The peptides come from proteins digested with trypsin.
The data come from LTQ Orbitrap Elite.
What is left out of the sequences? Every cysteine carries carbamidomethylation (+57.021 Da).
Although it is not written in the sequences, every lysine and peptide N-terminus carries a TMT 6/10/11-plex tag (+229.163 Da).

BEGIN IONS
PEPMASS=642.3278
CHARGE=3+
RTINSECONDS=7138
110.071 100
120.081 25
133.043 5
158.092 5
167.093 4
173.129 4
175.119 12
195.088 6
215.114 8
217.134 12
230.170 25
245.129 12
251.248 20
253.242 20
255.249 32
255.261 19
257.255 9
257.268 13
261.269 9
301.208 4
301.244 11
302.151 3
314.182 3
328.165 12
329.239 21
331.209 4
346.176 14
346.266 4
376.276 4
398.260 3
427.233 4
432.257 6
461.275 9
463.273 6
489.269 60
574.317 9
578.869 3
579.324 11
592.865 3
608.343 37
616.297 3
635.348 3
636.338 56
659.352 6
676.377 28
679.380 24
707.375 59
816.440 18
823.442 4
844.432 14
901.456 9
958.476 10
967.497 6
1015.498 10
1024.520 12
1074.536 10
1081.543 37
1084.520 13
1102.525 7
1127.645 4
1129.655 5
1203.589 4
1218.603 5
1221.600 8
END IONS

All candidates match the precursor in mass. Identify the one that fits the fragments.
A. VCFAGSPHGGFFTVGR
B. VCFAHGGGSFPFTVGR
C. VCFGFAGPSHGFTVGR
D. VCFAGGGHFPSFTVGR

Option B: VCFAHGGGSFPFTVGR. The b and y ions that match come to 10 for A, 19 for B, 7 for C and 10 for D.

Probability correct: 99%
Peaks accounted for: 110.071 H immonium, 489.269 b2, 707.375 b4, 636.338 b3, 1081.543 y11, 608.343 a3, 676.377 y6, 230.170 cleaved tag, 120.081 F immonium, 679.380 a4, 329.239 b1, 816.440 a5, 844.432 b5, 346.176 int(PFT), 1084.520 b9-H2O, 175.119 y1, 217.134 int(FP-CO), 245.129 int(FP), 328.165 int(PFT-H2O), 1024.520 y10, 301.244 a1, 579.324 y5, 1074.536 a9, 1015.498 b8, 958.476 b7, 461.275 a2, 901.456 b6, 215.114 y2-NH3, 1102.525 b9, 432.257 y4, 967.497 y9, 195.088 int(HG), 659.352 y6-NH3, 1218.603 y12, 158.092 y1-NH3, 133.043 C(cam) immonium, 823.442 y7, 331.209 y3, 167.093 int(HG-CO), 314.182 y3-NH3, 616.297 b10-H2O++